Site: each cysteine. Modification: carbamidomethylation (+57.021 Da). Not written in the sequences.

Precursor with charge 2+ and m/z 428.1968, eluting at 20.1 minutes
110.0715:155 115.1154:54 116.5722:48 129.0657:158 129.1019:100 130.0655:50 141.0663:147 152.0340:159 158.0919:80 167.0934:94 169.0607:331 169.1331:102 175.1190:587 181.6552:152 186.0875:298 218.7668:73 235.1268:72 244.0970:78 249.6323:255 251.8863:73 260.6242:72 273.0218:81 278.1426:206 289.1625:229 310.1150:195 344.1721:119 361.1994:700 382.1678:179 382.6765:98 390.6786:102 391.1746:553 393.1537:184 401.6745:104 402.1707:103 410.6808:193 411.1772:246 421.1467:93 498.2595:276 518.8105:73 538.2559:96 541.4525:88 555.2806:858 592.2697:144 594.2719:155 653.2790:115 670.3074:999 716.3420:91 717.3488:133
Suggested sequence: GQDGHWR (confident, 99%)
Modifications: none
Elemental formula: C36H50N14O11
Calculated monoisotopic mass: 854.3783 Da
Precursor mass error: +0.8 ppm
Bonds covered: 5 of 6
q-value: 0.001
Protein: Probable transcriptional regulatory protein (Rv2989, O53238)
Location: 57-63
Species: Mycobacterium tuberculosis
Observed mass: 854.379 Da
Peak assignments: y1 at 175.1190 | y2 at 361.1994 | y3 at 498.2595 | y4 at 555.2806 | y4(2+) at 278.1426 | y5 at 670.3074 | b2 at 186.0875 | y2-17 at 344.1721 | y4-17 at 538.2559 | y5-17 at 653.2790 | y6-18(2+) at 390.6786 | y6-17(2+) at 391.1746 | b2-17 at 169.0607 | a2 at 158.0919 | DGH internal at 310.1150 | H immonium at 110.0715

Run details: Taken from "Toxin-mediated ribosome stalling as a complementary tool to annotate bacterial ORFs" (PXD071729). Sample species: Mycobacterium tuberculosis H37Rv. The enzyme used for digestion was trypsin. Acquisition instrument: Orbitrap Eclipse.